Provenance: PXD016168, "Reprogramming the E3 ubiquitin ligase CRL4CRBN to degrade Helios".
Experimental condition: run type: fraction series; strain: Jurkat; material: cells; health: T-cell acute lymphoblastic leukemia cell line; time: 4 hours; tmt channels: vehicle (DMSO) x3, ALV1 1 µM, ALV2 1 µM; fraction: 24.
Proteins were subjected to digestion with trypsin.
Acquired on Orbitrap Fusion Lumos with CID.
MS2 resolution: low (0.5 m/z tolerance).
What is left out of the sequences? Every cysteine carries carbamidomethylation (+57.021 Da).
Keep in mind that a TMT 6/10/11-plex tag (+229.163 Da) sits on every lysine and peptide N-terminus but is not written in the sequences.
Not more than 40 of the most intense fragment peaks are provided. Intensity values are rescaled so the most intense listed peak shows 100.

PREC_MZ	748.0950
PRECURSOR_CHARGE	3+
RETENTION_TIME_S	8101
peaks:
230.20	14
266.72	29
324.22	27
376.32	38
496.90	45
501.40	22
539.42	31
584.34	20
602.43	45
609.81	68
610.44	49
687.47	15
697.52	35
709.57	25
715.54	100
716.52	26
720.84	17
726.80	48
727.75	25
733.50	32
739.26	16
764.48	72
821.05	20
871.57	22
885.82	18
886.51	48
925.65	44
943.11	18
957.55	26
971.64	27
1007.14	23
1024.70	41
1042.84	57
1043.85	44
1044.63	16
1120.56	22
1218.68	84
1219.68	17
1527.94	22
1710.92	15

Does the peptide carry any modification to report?
No, there is none to report.

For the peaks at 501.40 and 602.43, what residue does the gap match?
The observed gap, 101.03, agrees with the residue mass of threonine (T), 101.05.

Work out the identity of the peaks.
376.32 (y1); 266.72 (y2^2); 324.22 (y3^2); 496.90 (y6^2); 1218.68 (y8); 609.81 (y8^2); 1527.94 (y11); 764.48 (y11^2); 821.05 (y12^2); 871.57 (y13^2); 971.64 (y15^2); 501.40 (b3); 602.43 (b4); 715.54 (b5); 925.65 (b7); 1024.70 (b8); 1710.92 (b14); 584.34 (b4-H2O); 697.52 (b5-H2O); 687.47 (a5); 716.52 (b5 M+1); 1219.68 (y8 M+1)

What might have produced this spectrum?
ASLTIPLVPETEDDRK
Match probability: 99%
Runners-up: nothing close